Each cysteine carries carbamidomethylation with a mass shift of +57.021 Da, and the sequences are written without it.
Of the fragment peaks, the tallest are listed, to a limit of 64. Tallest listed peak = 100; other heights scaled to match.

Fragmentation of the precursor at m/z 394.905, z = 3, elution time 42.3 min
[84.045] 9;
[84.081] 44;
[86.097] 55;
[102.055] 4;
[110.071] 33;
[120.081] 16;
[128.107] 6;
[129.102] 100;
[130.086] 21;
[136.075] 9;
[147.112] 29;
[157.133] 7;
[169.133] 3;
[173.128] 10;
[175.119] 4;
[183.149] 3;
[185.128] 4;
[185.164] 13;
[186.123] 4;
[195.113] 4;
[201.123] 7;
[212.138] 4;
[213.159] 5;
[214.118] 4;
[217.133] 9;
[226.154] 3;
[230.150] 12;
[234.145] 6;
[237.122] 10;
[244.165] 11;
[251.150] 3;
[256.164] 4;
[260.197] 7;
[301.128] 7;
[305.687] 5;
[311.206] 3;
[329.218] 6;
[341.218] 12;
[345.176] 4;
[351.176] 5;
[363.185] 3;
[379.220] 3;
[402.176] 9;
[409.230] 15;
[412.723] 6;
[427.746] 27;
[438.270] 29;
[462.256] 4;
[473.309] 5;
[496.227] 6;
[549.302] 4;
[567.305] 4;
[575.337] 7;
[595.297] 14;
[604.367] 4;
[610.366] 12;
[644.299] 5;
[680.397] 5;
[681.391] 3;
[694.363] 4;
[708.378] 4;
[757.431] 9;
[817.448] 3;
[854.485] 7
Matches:
1. TKVPFHNVIK: 0.99
Monoisotopic mass: 1181.6921 Da | Matched intensity: 63% | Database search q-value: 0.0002
Explained peaks: y_1 147.11; y_2 260.20; y_4 473.31; y_5 610.37; y_5++ 305.69; y_6 757.43; y_6++ 379.22; y_7 854.49; y_7++ 427.75; b_2 230.15; b_3 329.22; b_7++ 412.72; b_8++ 462.26; y_1-H2O 129.10; y_1-NH3 130.09; b_2-H2O 212.14; b_3-H2O 311.21; internal HNV 351.18; internal PFHN 496.23; internal PFHNV 595.30; internal PFHNVI 708.38; imm(K-NH3) 84.08; imm(L/I) 86.10; imm(H) 110.07; imm(F) 120.08

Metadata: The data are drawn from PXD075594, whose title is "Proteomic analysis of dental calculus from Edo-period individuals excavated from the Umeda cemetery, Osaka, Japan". Conditions of this sample: organism: Homo sapiens; material: dental calculus (archaeological). The enzyme used for digestion was trypsin. Acquired on Q Exactive Plus with HCD.